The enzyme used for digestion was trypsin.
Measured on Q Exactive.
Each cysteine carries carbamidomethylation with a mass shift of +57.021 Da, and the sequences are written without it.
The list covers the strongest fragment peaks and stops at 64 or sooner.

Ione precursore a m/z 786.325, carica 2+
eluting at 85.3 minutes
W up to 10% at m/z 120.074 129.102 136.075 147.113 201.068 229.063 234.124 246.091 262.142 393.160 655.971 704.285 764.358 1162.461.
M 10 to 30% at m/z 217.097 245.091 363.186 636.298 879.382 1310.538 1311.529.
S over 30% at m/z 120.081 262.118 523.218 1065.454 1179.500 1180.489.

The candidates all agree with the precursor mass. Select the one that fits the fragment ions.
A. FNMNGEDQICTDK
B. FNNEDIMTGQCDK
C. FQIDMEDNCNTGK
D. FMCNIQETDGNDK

A, that is, FNMNGEDQICTDK. The matched b and y ions number 12 for A, 4 for B, 1 for C and 3 for D.

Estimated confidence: 99%
Peak labels:
147.113 → y1
262.142 → y2
363.186 → y3
523.218 → y4
636.298 → y5
764.358 → y6
879.382 → y7
1065.454 → y9
1179.500 → y10
262.118 → b2
393.160 → b3
1310.538 → b11
129.102 → y1-H2O
1162.461 → y10-NH3
704.285 → y12-NH3++
245.091 → b2-NH3
234.124 → a2
246.091 → int NM
120.081 → immonium F